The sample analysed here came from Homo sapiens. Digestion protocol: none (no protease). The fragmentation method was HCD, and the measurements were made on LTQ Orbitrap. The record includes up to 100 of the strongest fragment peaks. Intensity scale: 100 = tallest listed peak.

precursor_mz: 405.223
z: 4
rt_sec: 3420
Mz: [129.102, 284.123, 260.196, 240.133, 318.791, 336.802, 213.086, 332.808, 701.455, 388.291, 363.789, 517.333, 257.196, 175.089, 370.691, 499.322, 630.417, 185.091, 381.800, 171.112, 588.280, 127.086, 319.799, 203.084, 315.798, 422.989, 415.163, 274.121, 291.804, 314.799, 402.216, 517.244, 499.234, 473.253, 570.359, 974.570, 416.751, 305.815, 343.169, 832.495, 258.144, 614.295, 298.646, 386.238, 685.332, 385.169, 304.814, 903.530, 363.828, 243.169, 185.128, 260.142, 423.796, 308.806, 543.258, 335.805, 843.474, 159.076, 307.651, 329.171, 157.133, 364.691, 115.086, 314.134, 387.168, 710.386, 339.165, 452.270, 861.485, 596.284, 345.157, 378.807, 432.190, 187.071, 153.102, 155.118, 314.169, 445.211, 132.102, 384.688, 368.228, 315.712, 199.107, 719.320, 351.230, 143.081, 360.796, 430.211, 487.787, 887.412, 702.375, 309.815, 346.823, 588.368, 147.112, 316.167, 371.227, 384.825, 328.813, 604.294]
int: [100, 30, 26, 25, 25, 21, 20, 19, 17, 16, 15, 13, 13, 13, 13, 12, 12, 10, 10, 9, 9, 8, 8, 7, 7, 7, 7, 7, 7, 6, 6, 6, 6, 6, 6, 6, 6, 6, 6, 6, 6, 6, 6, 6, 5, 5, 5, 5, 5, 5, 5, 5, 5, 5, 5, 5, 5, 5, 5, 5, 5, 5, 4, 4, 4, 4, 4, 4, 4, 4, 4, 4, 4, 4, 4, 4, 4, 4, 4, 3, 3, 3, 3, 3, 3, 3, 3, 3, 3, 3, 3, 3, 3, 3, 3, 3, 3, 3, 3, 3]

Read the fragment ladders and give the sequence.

The precursor, m/z 405.223 with charge state 4+, has neutral mass 1616.863 Da.

y series (read from the C-terminus; start 19.018, water plus a proton):
y1 132.102: +113.084 = L/I
y2 260.196: +128.094 = K
y3 388.291: +128.095 = K
y4 517.333: +129.042 = E
y5 630.417: +113.084 = L/I
y6 701.455: +71.038 = A
y7 832.495: +131.040 = M
y8 903.530: +71.035 = A
y9 974.570: +71.040 = A
Mass difference, last y ion to MH+: 643.30 = an open gap

Starting from a proton (1.007), the b series reads from the N-terminus:
b2 199.107: +198.100 = maybe P + T; order not shown
b3 314.134: +115.027 = D
b4 385.169: +71.035 = A

Between the cleavages of b 385.169 and y 974.570, by the precursor mass: 259.14 = maybe K + M; order not shown

Reading, N- to C-terminus: [198.100]DA[259.14]AAMALEKKL (unresolved stretches are given as masses). L = Leu or Ile.

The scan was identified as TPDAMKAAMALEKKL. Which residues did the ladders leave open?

198.100 Da is TP, whose residues add up to 198.100.
259.14 Da is MK, whose residues add up to 259.135.
Peptide mass: 1616.863 Da (calculated).

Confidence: 0.99
Explained peaks: {"284.123": "int(PDA)", "260.196": "y2", "701.455": "y6", "388.291": "y3", "517.333": "y4", "499.322": "y4-H2O", "630.417": "y5", "171.112": "a2", "415.163": "int(PDAM)", "274.121": "int(AAM)", "402.216": "int(AMKA)", "974.570": "y9", "416.751": "y7++", "832.495": "y7", "614.295": "int(PDAMKA)", "386.238": "int(EKK)", "385.169": "b4", "903.530": "y8", "243.169": "y2-NH3", "543.258": "int(PDAMK)", "314.134": "b3", "710.386": "y13++", "452.270": "y8++", "345.157": "int(AAMA)", "314.169": "int(ALE)", "445.211": "int(MALE)", "132.102": "y1", "384.688": "b8-H2O++", "368.228": "y10+++", "315.712": "y5++", "199.107": "b2", "351.230": "y6++", "487.787": "y9++", "316.167": "int(MAL)", "371.227": "int(LEK)"}